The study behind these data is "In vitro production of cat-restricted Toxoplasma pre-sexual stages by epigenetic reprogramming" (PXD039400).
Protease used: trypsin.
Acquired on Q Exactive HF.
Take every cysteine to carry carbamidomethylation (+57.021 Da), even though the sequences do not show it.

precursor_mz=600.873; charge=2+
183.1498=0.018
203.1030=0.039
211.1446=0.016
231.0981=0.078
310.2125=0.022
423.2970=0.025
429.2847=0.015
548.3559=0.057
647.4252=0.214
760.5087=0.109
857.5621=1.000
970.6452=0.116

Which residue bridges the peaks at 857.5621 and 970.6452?
The match is leucine or isoleucine (L/I): gap 113.0831, residue mass 113.0841.

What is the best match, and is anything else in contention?
* TEIPIVILFR: 99%

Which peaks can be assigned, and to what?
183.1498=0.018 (internal IP-CO)
203.1030=0.039 (a2)
211.1446=0.016 (internal IP)
231.0981=0.078 (b2)
310.2125=0.022 (internal PIV)
423.2970=0.025 (internal IPIV)
429.2847=0.015 (y7++)
548.3559=0.057 (y4)
647.4252=0.214 (y5)
760.5087=0.109 (y6)
857.5621=1.000 (y7)
970.6452=0.116 (y8)

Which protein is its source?
DNA-directed RNA polymerase subunit beta (BN1205_076350, B9PL56, Toxoplasma gondii), residues 338 to 347.

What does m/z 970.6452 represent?
Assignment for m/z 970.6452: y8, i.e. the last 8 residues (IPIVILFR), charge 1+.

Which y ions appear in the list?
y4, y5, y6, y7 and y8.

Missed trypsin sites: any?
Count: 0.